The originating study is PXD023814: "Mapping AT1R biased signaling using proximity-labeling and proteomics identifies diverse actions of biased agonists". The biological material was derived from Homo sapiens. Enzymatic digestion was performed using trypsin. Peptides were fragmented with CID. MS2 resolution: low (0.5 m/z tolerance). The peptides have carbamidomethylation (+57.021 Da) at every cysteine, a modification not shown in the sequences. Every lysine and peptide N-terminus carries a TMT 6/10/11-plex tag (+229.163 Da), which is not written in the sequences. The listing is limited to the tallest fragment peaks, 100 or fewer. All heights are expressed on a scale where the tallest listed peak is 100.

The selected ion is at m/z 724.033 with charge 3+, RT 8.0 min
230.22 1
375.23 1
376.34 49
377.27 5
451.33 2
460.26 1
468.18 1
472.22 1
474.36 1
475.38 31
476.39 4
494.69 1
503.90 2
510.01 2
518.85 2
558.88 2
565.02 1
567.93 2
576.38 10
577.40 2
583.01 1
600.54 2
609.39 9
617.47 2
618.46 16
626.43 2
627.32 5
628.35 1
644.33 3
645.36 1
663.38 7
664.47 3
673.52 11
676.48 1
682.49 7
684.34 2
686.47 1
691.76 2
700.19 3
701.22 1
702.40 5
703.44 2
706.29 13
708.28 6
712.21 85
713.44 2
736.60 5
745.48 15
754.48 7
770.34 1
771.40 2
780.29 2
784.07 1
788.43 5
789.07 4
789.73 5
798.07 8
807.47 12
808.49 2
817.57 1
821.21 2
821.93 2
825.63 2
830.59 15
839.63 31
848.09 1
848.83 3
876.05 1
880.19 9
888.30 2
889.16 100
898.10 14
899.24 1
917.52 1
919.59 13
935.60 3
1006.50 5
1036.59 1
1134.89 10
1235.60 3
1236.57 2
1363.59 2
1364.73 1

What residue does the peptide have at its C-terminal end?
K, lysine.

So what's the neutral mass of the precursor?
Computed: 2169.077 Da. Method: (m/z − 1.00728) × 3.

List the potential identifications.
* GANGDGSMSQTQSGSTVK 0.99

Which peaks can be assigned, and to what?
y1 = 376.34; y2 = 475.38; y3 = 576.38; y4 = 663.38; y6 = 807.47; y7 = 935.60; y8(2+) = 518.85; b5 = 644.33; b7 = 788.43; b8 = 919.59; b9 = 1006.50; b9(2+) = 503.90; b10(2+) = 567.93; b11 = 1235.60; b11(2+) = 618.46; b12(2+) = 682.49; b14(2+) = 754.48; b15(2+) = 798.07; y5-18 = 702.40; y10-18(2+) = 617.47; b5-17 = 627.32; b6-17 = 684.34; b10-18(2+) = 558.88; b11-18(2+) = 609.39; b14-18(2+) = 745.48; b15-18(2+) = 789.07; b16-18(2+) = 839.63; b17-18(2+) = 889.16; b12-18(2+) or a6 = 673.52; b17(2+) or y16-18(2+) = 898.10; y1 M+1 = 377.27; y2 M+1 = 476.39; y3 M+1 = 577.40; b5-17 M+1 = 628.35; b5 M+1 = 645.36; y4 M+1 = 664.47; y5-18 M+1 = 703.44; y6 M+1 = 808.49; b11 M+1 = 1236.57

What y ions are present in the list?
y1, y2, y3, y4, y6, y7 and y8.

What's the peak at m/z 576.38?
Identity of m/z 576.38: y3 - the last 3 residues (TVK), charge 1+.

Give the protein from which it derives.
Protease 1 (P15636, Achromobacter lyticus), residues 294 to 311.

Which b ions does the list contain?
b5, b7, b8, b9, b10, b11, b12, b14 and b15.